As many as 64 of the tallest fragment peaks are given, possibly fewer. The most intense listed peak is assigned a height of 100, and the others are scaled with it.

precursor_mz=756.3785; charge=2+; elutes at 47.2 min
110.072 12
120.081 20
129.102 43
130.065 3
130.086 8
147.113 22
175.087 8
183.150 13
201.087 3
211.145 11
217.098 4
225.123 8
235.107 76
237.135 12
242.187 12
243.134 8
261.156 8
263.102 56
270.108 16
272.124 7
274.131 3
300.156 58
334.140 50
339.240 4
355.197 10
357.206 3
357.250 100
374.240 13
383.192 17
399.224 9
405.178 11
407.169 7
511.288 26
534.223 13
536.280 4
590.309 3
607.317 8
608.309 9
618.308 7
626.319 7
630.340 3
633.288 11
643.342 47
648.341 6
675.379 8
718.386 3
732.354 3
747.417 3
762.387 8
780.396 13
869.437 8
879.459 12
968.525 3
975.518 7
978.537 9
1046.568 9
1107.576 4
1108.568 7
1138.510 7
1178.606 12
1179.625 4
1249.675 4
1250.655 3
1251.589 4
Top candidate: DFAAEVVHPGDLKN, secure
Theoretical neutral mass: 1510.7416 Da; Error: +0.6 ppm; Intensity explained: 62%; Protein match: Tyrosine--tRNA ligase, cytoplasmic (YARS1, P54577); Location: 298-311; Taxon: Homo sapiens; Neutral mass: 1510.742 Da; Order not shown by the fragments: D1-F2, P9-D11, K13-N14
Fragment annotation: a2 235.107, int AEV 300.156, b2 263.102, b3 334.140, y6 643.342, int PGDLK 511.288, imm(F) 120.081, int PGDL 383.192, int PGD 270.108, y7 780.396, y3 374.240, b5 534.223, y11 1178.606, int VH 237.135, y8 879.459, imm(H) 110.072, int LK 242.187, b4 405.178, b6 633.288, y9 978.537, int AEVV 399.224, y7-H2O 762.387, y2 261.156, b11 1138.510, int HPGD 407.169, y6-NH3 626.319, int AAE 272.124, b12 1251.589, y12 1249.675, y10 1107.576, b7 732.354, int AE 201.087

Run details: The biological source of the sample is Homo sapiens. MS/MS fragmentation: HCD.